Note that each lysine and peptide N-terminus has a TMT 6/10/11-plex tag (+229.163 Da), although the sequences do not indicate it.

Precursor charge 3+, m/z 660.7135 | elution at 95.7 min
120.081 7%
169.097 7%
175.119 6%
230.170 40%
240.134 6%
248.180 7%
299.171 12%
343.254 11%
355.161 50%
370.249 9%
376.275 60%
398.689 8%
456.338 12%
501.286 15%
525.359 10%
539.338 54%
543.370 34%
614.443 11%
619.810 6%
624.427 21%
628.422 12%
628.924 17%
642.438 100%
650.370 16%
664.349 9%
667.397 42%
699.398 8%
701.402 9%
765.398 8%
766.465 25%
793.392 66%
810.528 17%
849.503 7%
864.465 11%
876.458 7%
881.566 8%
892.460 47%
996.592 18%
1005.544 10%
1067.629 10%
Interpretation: LLSVPAADAM[Oxidation]VQYK
How sure: confident
Calculated monoisotopic mass: 1979.1167 Da
Precursor mass error: +1.0 ppm
Intensity explained: 67%
Bond coverage: 12 of 13
Assignments:
376.275: y1
539.338: y2
667.397: y3
766.465: y4
343.254: b1
456.338: b2
543.370: b3
642.438: b4
810.528: b6
881.566: b7
996.592: b8
1067.629: b9
650.370: y3-NH3
849.503: y5-CH4SO
525.359: b3-H2O
624.427: b4-H2O
614.443: a4
169.097: PA internal
240.134: PAA internal
355.161: PAAD internal
230.170: tag ion

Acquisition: organism=Drosophila melanogaster. The sample: run type: fraction series; strain: w1118; material: thorax (skeletal muscle), male; mixed conditions: age 1 week and 8 weeks; fraction: 10. Protease for the digest: trypsin. Tandem mass spectra were obtained on Orbitrap Fusion by means of HCD fragmentation.